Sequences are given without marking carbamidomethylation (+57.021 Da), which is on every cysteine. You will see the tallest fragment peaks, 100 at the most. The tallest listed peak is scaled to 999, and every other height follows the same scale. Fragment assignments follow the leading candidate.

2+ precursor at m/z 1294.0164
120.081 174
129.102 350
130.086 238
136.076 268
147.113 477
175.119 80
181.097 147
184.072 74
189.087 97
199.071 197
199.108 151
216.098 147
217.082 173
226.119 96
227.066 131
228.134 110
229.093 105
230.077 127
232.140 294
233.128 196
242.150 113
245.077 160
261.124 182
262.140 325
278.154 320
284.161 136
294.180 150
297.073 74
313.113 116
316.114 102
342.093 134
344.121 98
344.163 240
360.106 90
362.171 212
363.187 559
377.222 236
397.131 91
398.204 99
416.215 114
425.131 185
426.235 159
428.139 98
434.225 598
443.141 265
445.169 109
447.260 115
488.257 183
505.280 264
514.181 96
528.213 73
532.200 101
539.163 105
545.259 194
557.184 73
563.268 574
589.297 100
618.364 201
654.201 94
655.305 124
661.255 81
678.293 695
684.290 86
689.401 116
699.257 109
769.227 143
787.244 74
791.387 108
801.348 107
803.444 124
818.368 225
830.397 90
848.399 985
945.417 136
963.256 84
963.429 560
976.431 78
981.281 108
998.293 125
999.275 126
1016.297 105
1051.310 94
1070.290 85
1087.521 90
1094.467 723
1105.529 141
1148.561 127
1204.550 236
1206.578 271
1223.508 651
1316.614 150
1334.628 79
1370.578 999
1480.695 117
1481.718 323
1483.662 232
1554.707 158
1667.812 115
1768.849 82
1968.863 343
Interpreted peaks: 147.113 -> y1, 262.140 -> y2, 363.187 -> y3, 434.225 -> y4, 563.268 -> y5, 678.293 -> y6, 848.399 -> y8, 963.429 -> y9, 1094.467 -> y10, 1223.508 -> y11, 1370.578 -> y12, 1483.662 -> y13, 1554.707 -> y14, 245.077 -> b2, 360.106 -> b3, 129.102 -> y1-H2O, 130.086 -> y1-NH3, 416.215 -> y4-H2O, 545.259 -> y5-H2O, 830.397 -> y8-H2O, 945.417 -> y9-H2O, 227.066 -> b2-H2O, 342.093 -> b3-H2O, 443.141 -> b4-H2O, 557.184 -> b5-H2O, 787.244 -> b7-NH3, 217.082 -> a2, 216.098 -> internal TN, 229.093 -> internal NN, 230.077 -> internal ND, 316.114 -> internal DEA, 344.121 -> internal NND, 445.169 -> internal DTNN, 120.081 -> immonium F
Best match: EDDTNNDNDALFEMDGLDEATDK (confident, 99%)
Mods: none | Calculated mass: 2586.0188 Da | Mass error: -0.2 ppm | Matched intensity: 53% | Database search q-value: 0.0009 | Precursor neutral mass: 2586.018 Da | Residues the ladder does not order: E1-D2, T4-D9, G16-L17

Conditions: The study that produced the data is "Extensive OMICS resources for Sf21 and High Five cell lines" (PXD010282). Species listed for the study: Spodoptera frugiperda and Trichoplusia ni. Experimental condition: strain: Sf21; material: cells; extract: tryptic peptides, high pH reversed-phase prefractionated; method: MaxQuant Andromeda peak list, HCD FTMS. Protein cleavage by trypsin. Fragments with a clear isotope pattern were recalculated as singly charged ions.